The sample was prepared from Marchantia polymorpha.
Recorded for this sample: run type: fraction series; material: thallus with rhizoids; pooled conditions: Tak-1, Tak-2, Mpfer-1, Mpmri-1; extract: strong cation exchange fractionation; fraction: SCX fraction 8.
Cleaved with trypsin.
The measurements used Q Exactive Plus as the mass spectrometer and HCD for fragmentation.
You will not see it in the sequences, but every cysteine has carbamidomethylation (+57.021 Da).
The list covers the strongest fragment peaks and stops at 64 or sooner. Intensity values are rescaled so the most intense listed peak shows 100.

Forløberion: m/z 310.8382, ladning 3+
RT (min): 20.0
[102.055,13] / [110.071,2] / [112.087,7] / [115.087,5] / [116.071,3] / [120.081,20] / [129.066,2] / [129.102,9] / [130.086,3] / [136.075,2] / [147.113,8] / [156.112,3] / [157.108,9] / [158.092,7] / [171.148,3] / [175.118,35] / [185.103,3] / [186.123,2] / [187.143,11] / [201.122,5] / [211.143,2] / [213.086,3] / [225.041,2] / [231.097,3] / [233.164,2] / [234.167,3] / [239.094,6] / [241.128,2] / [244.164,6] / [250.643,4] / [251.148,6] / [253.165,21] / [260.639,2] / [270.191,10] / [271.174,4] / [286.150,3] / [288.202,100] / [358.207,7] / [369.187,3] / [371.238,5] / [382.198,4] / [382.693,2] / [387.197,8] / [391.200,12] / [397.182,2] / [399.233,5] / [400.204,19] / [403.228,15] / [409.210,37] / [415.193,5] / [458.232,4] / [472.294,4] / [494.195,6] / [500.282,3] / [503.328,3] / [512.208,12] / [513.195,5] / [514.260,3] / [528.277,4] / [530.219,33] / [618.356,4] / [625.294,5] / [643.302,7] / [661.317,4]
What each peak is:
  175.118 y(1) +R
  288.202 y(2) +L
  403.228 y(3) +D
  661.317 y(5) +EE
  409.210 y(6)^2 +R
  270.191 b(2) +IR
  399.233 b(3) +E
  528.277 b(4) +E
  643.302 b(5) +D
  157.108 y(1)-H2O
  158.092 y(1)-NH3
  271.174 y(2)-NH3
  514.260 y(4)-H2O
  400.204 y(6)-H2O^2
  253.165 b(2)-NH3
  625.294 b(5)-H2O
  371.238 a(3)
  500.282 a(4)
  286.150 internal RE
  397.182 internal REE-H2O
  415.193 internal REE
  530.219 internal REED
  102.055 E immonium
  112.087 R-NH3 immonium
Proposed sequence: IREEDLR - 90%
Calculated mass: 929.4930 Da; Bond coverage: 6 of 6; Residues the ladder does not order: none